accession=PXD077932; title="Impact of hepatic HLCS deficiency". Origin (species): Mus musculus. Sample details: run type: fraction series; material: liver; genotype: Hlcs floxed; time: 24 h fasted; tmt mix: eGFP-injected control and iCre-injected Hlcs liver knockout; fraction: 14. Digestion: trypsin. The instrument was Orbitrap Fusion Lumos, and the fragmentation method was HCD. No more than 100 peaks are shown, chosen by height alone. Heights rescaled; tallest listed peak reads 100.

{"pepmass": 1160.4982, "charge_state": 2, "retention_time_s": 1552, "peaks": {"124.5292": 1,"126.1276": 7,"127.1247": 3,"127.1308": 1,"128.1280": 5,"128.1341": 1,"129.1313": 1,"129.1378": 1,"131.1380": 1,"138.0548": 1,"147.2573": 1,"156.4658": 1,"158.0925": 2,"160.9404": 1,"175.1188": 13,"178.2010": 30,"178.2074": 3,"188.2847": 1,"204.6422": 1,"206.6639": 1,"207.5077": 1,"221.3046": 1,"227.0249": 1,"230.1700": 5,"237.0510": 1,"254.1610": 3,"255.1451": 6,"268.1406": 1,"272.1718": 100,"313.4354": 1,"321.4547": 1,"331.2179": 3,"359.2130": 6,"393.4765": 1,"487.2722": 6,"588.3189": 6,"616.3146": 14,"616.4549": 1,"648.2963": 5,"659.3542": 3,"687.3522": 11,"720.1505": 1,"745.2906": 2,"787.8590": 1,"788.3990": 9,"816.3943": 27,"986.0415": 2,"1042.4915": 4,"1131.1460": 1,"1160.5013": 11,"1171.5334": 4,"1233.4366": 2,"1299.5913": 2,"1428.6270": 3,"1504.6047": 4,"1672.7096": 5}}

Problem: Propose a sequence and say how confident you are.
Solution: (tmt)-EQEAEPEEQEEDSSSDPR (confident)

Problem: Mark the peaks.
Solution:
175.12 y1
272.17 y2
648.30 y6
1504.60 y13
359.21 b1
487.27 b2
616.31 b3
687.35 b4
816.39 b5
1042.49 b7
1171.53 b8
1299.59 b9
1428.63 b10
1672.71 b12
158.09 y1-NH3
254.16 y2-H2O
255.15 y2-NH3
331.22 a1
588.32 a3
659.35 a4
788.40 a5
1160.50 precursor^2+
230.17 cleaved tag
126.13 tag reporter
127.12 tag reporter
127.13 tag reporter
128.13 tag reporter
128.13 tag reporter
129.13 tag reporter
129.14 tag reporter
131.14 tag reporter